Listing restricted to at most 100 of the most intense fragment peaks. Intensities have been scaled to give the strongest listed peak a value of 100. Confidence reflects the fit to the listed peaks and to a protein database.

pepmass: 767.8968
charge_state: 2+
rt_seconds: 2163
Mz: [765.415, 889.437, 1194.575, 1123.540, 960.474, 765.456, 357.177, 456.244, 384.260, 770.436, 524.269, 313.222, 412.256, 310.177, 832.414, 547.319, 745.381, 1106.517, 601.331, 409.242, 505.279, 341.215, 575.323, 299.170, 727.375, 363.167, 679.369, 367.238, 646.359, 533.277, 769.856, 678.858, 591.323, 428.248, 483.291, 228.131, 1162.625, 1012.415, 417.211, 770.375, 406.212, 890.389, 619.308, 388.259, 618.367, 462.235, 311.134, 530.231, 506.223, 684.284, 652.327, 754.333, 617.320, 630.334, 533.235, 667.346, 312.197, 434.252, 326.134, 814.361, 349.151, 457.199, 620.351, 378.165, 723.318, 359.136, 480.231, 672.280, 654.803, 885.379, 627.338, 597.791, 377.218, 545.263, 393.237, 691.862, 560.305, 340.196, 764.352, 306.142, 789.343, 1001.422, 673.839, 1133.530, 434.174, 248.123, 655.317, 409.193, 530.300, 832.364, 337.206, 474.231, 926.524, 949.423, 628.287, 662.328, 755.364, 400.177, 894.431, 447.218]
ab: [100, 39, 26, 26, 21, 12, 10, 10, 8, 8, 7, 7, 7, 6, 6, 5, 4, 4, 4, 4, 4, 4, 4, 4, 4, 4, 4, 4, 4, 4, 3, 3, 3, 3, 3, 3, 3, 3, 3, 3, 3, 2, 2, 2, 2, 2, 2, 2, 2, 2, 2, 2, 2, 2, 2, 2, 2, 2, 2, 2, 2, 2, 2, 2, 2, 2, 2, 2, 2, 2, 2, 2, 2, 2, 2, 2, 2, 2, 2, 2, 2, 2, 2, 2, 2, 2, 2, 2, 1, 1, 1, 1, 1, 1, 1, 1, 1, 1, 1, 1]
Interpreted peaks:
m/z 228.13: b3
m/z 313.22: a4
m/z 341.22: b4
m/z 357.18: int DQI
m/z 363.17: int AYAG
m/z 384.26: a5
m/z 388.26: y3
m/z 412.26: b5
m/z 575.32: b6
m/z 597.79: y11++
m/z 617.32: y5
m/z 646.36: b7
m/z 673.84: y13-H2O++
m/z 727.38: y6-H2O
m/z 745.38: y6
m/z 832.41: y7
m/z 889.44: y8
m/z 960.47: y9
m/z 1106.52: y10-NH3
m/z 1123.54: y10
m/z 1194.58: y11
Hits:
- GLGIAYAGSQNDQIK (99%)
Modified residues: none
Formula: C66H107N19O23
Calculated monoisotopic mass: 1533.7787 Da
Mass error: +0.2 ppm
Share of listed intensity explained: 38%
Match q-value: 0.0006
Measured neutral mass: 1533.779 Da

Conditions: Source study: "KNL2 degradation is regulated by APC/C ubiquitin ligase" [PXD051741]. The origin of the sample is Arabidopsis thaliana. Sample details: extract: IgG bead affinity purification, in-gel tryptic digest. Proteolysis was carried out with trypsin. MS used: maXis.